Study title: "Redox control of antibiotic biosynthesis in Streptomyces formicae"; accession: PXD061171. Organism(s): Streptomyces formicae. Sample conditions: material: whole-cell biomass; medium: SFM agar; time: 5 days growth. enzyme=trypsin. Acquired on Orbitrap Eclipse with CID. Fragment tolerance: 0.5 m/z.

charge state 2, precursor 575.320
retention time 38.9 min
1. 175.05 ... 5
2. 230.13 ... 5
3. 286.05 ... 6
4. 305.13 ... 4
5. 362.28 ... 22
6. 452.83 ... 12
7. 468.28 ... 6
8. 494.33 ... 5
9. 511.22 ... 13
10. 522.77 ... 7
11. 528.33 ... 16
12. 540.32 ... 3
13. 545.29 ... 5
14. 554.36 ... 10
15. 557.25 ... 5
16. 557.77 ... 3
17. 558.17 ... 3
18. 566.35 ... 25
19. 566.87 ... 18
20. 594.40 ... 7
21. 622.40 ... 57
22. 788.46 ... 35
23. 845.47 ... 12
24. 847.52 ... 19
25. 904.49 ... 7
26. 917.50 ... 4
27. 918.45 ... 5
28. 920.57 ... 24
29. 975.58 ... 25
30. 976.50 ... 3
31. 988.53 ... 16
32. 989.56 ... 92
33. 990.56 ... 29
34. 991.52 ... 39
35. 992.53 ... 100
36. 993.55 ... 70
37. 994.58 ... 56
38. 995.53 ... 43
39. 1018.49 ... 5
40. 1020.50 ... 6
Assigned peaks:
m/z 175.05: y1
m/z 528.33: y5
m/z 788.46: y7
m/z 362.28: b1
m/z 622.40: b3
m/z 847.52: b5
m/z 904.49: b6
m/z 975.58: b7
m/z 511.22: y5-NH3
m/z 594.40: a3
m/z 566.35: parent-H2O^2
m/z 976.50: b7 M+1
First choice: (tmtpro)-GPYPQGAR
Match confidence: 99%
Close rivals: nothing close
Modifications: a TMTpro tag on the N-terminus
Elemental formula: C45[13C]7H81N13[15N]2O14
Calculated mass: 1148.6263 Da
Matched intensity: 28%
Protein: Uncharacterized protein (KY5_5915, A0A291QHL0)
Neutral mass: 1148.625 Da